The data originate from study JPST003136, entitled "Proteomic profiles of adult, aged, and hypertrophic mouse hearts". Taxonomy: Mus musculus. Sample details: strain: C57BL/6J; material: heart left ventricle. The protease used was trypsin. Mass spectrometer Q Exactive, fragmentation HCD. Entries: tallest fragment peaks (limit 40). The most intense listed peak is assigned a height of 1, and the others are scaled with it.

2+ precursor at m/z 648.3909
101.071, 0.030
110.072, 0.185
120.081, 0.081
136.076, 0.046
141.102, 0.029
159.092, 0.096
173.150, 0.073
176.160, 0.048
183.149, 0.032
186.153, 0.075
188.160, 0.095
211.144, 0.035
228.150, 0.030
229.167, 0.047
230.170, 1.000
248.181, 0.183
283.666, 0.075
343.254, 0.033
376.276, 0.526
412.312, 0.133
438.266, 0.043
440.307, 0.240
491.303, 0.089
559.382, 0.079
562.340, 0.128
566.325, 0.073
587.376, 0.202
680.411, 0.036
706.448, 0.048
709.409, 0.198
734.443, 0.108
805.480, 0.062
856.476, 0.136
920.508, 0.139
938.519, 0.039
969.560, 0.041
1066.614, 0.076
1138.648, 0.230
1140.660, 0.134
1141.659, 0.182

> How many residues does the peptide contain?
7 residues in total.

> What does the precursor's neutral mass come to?
1294.767 Da, the result of (m/z minus 1.00728) times 2.

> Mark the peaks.
y1 +K(tmt)	376.276
y2 +D	491.303
y3 +A	562.340
y4 +F	709.409
y5 +F	856.476
y6 +L	969.560
b2 +(tmt)-PL	440.307
b3 +F	587.376
b4 +F	734.443
b5 +A	805.480
b6 +D	920.508
a2	412.312
a3	559.382
a4	706.448
imm. F	120.081
intact tag	230.170

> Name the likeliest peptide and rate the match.
  (tmt)-PLFFADK(tmt) - secure, 99%

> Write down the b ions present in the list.
b2, b3, b4, b5 and b6.

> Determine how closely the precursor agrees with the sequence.
Error -1.4 ppm vs. calculated m/z 648.3918.

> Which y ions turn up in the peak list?
y1, y2, y3, y4, y5 and y6.